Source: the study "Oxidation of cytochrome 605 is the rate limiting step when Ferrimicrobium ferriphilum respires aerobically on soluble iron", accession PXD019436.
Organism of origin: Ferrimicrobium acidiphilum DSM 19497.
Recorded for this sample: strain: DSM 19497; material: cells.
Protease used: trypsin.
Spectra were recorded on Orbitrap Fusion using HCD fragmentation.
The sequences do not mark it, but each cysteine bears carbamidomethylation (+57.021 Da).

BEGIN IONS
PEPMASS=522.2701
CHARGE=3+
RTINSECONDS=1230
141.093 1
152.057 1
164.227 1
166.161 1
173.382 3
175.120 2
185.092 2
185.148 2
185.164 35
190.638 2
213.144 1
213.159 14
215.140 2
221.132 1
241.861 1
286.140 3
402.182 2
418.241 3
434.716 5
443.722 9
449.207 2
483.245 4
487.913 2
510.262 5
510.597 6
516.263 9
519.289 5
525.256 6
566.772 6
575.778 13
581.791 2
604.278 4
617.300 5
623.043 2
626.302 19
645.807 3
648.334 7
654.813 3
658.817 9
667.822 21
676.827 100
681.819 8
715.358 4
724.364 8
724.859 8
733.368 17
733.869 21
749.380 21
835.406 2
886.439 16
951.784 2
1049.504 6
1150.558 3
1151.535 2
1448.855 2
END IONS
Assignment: VLTTTYHTETGSVR, probability 99%
Modifications: none
Elemental formula: C67H109N19O24
Precursor mass error: -0.5 ppm
Intensity explained: 82%
Cleavages seen: 11 of 13
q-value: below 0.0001
Protein: Trehalase (FEAC_05640, A0A0D8FX71)
Protein positions: 73-86
Organism: Ferrimicrobium acidiphilum
Specificity: one end was not made by the enzyme
Order not fixed by the main ion series: G11-V13
Fragment ions: 175.120 y1+; 185.164 a2+; 213.159 b2+; 215.140 internal LT; 418.241 y4+; 434.716 y8-H2O++; 443.722 y8++; 516.263 p-H2O+++; 519.289 y5+; 525.256 y9++; 566.772 y10-H2O++; 575.778 y10++; 617.300 y11-H2O++; 626.302 y11++; 648.334 y6+; 667.822 y12-H2O++; 676.827 y12++; 724.364 y13-H2O++; 724.859 y13-NH3++; 733.368 y13++; 733.869 y13++ M+1; 749.380 y7+; 886.439 y8+; 1049.504 y9+; 1150.558 y10+